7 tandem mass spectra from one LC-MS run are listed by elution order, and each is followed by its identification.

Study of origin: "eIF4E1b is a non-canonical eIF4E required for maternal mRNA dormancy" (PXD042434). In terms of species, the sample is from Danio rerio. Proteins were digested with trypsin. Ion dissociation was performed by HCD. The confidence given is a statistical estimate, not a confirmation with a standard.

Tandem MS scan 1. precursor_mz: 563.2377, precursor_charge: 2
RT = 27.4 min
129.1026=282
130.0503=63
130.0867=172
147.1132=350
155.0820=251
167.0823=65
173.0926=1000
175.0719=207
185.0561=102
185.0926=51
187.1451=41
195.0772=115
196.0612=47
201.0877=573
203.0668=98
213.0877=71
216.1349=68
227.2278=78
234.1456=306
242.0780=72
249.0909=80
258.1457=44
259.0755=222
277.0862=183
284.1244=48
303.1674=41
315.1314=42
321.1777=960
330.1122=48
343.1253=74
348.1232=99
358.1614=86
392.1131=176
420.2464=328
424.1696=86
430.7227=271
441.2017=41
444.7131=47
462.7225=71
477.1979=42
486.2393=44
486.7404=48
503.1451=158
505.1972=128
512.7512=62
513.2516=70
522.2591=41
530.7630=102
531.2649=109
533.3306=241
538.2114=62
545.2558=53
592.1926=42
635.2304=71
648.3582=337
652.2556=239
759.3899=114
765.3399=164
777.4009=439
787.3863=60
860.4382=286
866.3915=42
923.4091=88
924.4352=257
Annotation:
129.10 → y1-H2O
130.09 → y1-NH3
147.11 → y1
175.07 → a2
185.06 → b2-H2O
203.07 → b2
242.08 → b3-H2O
258.15 → y2-NH3
343.13 → b4-H2O
424.17 → y3
538.21 → y4
635.23 → y5-NH3
652.26 → y5
765.34 → y6
866.39 → y7
923.41 → y8
Top candidate: DSGTINNC[+45.9877]QK (90%)
Neutral mass: 1124.461 Da
Likely interfering peptide: AEM[Oxidation]EDLVSSK/2 at m/z 562.76, with b2 201.09, y2 234.15, y3 321.18, b3 348.12, y4 420.25, y5 533.33, b5 592.19, y6 648.36, y7 777.40, y8 924.44

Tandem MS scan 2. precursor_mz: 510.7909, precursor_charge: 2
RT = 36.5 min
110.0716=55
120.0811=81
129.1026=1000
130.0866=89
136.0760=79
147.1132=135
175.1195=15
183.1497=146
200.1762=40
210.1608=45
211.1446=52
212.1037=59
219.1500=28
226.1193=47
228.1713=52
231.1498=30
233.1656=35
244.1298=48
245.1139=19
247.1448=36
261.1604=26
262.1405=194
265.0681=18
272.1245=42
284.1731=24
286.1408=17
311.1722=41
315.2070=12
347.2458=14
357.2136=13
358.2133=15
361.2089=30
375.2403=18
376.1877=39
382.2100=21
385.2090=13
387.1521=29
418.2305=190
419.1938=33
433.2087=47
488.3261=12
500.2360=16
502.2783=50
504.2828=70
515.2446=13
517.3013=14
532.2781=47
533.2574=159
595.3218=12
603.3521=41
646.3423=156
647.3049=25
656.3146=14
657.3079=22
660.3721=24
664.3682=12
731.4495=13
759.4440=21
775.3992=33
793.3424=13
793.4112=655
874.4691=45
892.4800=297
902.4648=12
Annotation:
120.08 → immonium F
129.10 → y1-H2O
130.09 → y1-NH3
147.11 → y1
200.18 → a2
210.16 → b2-H2O
211.14 → b2-NH3
219.15 → int VF-CO
228.17 → b2
233.17 → int FL-CO
244.13 → y2-H2O
245.11 → y2-NH3
247.14 → int VF
261.16 → int FL
262.14 → y2
272.12 → int DGV
286.14 → int LDG
347.25 → a3
358.21 → b3-NH3
361.21 → y3
375.24 → b3
376.19 → int FLD
385.21 → int LDGV
387.15 → int DGVD
418.23 → y4
433.21 → int FLDG
488.33 → b4
502.28 → parent-NH3++
515.24 → y5-H2O
533.26 → y5
603.35 → b5
646.34 → y6
660.37 → b6
731.45 → a7
759.44 → b7
775.40 → y7-H2O
793.41 → y7
874.47 → b8
892.48 → y8
Top candidate: KVFLDGVDK (99%)
Calculated mass: 1019.5651 Da
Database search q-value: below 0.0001
Protein: ADP/ATP translocase (slc25a5, Q8JHI0)
Protein's organism: Danio rerio
Neutral mass: 1019.567 Da

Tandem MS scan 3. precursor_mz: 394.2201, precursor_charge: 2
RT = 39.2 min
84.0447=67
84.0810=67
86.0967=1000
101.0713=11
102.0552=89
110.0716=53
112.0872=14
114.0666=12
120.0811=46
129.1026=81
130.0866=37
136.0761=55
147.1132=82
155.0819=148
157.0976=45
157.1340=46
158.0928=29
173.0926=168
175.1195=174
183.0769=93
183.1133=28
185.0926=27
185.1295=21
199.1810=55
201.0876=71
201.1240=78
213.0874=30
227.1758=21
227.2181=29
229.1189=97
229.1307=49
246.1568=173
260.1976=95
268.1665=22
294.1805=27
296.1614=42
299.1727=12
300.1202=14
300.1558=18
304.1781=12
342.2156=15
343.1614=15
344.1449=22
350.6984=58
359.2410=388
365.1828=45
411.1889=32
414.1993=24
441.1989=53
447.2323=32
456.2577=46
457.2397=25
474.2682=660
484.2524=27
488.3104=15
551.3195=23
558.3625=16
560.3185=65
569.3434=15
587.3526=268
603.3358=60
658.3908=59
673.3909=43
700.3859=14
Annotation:
84.04 → immonium E-H2O
86.10 → immonium L/I
102.06 → a1
112.09 → immonium R-NH3
157.13 → int AL-CO
158.09 → y1-NH3
173.09 → a2
175.12 → y1
183.08 → b2-H2O
185.13 → int AL
201.09 → b2
201.12 → int LD-CO
229.12 → int LD
229.13 → y2-NH3
246.16 → y2
294.18 → y5++
296.16 → b3-H2O
300.16 → int ALD
342.22 → y3-NH3
359.24 → y3
411.19 → b4-H2O
456.26 → y4-H2O
457.24 → y4-NH3
474.27 → y4
569.34 → y5-H2O
587.35 → y5
658.39 → y6
Top candidate: EALDLAR (99%)
Calculated mass: 786.4236 Da
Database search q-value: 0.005
Neutral mass: 786.426 Da

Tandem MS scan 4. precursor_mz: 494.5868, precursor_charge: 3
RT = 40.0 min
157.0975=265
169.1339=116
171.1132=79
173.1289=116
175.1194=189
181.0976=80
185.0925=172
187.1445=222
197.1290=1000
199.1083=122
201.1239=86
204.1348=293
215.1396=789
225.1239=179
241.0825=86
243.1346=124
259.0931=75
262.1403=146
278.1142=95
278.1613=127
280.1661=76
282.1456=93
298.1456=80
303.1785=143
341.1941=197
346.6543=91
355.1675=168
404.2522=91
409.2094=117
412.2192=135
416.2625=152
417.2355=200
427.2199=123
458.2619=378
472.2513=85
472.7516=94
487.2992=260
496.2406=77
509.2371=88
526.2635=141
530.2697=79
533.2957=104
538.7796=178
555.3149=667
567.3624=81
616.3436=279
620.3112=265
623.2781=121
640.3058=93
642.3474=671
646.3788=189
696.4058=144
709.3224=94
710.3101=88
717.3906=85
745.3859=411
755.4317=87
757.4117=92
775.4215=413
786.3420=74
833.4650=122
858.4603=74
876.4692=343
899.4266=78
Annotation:
204.13 → y2
215.14 → a2
225.12 → b2-H2O
243.13 → b2
341.19 → y3
417.24 → y7++
472.75 → y8-H2O++
509.24 → int EHEL
530.27 → y9-NH3++
538.78 → y9++
567.36 → y5
620.31 → y10++
696.41 → y6
786.34 → b6
833.47 → y7
Top candidate: EIYNEHELLHGK (99%)
Calculated mass: 1480.7310 Da
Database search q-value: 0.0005
Protein: Eukaryotic translation initiation factor 3 subunit E-A (eif3ea, Q6DRI1)
Protein's organism: Danio rerio
Neutral mass: 1480.739 Da
Likely interfering peptide: LTELEGTVK/2 at m/z 495.28, with y4 404.25, y5 533.30, y6 646.38, y7 775.42, y8 876.47

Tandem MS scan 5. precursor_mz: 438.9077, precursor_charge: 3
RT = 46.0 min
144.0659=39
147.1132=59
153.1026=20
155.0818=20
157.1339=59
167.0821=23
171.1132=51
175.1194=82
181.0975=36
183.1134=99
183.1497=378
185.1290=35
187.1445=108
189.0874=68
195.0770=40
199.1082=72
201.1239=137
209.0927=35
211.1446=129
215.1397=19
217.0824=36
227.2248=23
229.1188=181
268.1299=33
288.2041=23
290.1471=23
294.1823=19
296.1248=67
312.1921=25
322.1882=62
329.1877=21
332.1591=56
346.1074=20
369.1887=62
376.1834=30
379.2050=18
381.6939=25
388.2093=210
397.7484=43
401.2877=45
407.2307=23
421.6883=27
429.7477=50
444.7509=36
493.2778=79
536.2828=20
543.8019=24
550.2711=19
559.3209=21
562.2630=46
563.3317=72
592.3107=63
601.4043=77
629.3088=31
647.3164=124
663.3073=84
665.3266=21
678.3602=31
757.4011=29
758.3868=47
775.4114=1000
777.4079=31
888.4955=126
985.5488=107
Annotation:
147.11 → y1
171.11 → int TP-CO
181.10 → int TP-H2O
183.15 → int PL-CO
189.09 → int DT-CO
199.11 → int TP
201.12 → a2
211.14 → int PL
217.08 → int DT
229.12 → b2
294.18 → int TPL-H2O
312.19 → int TPL
329.19 → y8+++
369.19 → int PDR
379.21 → y6-H2O++
388.21 → y6++
407.23 → y3
444.75 → y7++
493.28 → y8++
543.80 → y9++
563.33 → y4
592.31 → y10-H2O++
629.31 → int PDRPY
678.36 → y5
757.40 → y6-H2O
758.39 → y6-NH3
775.41 → y6
888.50 → y7
985.55 → y8
Top candidate: LDTPLPDRPYK (99%)
Calculated mass: 1313.6980 Da
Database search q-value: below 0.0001
Protein: Cytochrome c oxidase subunit 4 (cox4i2, Q6PBL1)
Protein's organism: Danio rerio
Neutral mass: 1313.701 Da

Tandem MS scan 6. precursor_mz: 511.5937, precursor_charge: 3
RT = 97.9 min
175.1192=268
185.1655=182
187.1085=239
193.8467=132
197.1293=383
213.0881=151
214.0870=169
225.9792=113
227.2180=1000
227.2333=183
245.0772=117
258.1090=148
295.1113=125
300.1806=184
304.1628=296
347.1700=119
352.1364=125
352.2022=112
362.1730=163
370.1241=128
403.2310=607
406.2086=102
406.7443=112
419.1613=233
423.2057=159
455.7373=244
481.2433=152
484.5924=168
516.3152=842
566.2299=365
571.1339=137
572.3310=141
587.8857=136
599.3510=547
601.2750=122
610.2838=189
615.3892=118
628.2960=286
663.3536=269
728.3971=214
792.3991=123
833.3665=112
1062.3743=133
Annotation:
175.12 → y1
304.16 → y2
352.20 → b3-H2O
403.23 → y3
481.24 → b4-H2O
516.32 → y4
599.35 → y5-CH4SO
610.28 → b5-H2O
628.30 → b5
663.35 → y5
728.40 → y6-CH4SO
792.40 → y6
Top candidate: QLQEELEM[Oxidation]LVER (99%)
Calculated mass: 1531.7552 Da
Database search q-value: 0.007
Protein: 26S proteasome non-ATPase regulatory subunit 2 (psmd2, Q6PHK7)
Protein's organism: Danio rerio
Neutral mass: 1531.759 Da

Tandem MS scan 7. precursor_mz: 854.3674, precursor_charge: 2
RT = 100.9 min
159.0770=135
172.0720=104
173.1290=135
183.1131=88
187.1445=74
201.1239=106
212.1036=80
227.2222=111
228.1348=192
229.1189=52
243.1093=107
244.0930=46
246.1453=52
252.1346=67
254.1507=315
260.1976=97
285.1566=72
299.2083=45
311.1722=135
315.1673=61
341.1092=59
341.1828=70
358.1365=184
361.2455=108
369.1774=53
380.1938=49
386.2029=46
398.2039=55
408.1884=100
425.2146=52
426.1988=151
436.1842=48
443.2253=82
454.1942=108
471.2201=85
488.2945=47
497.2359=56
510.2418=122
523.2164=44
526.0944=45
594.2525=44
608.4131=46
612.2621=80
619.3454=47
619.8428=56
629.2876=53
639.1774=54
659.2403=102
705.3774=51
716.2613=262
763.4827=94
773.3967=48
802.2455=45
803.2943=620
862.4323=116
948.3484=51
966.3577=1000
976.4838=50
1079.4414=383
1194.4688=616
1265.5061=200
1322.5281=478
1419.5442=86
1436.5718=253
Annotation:
159.08 → b2
172.07 → int NG
173.13 → int SL-CO
183.11 → int SL-H2O
201.12 → int SL
228.13 → int LN
229.12 → int DI
243.11 → int NGA
244.09 → int GAD
254.15 → b3-H2O
260.20 → y2
285.16 → int LNG
315.17 → int SLN
358.14 → int NGAD
361.25 → y3
369.18 → b4-NH3
386.20 → b4
425.21 → b5-H2O
426.20 → b5-NH3
443.23 → b5
497.24 → b6-NH3
510.24 → y4
612.26 → b7-NH3
629.29 → b7
659.24 → y5
716.26 → y6
803.29 → y7
948.35 → y8-H2O
966.36 → y8
1079.44 → y9
1194.47 → y10
1265.51 → y11
1322.53 → y12
1419.54 → y13-NH3
1436.57 → y13
Top candidate: ASLNGADIYSGC[+45.9877]C[+45.9877]TLK (90%)
Neutral mass: 1706.720 Da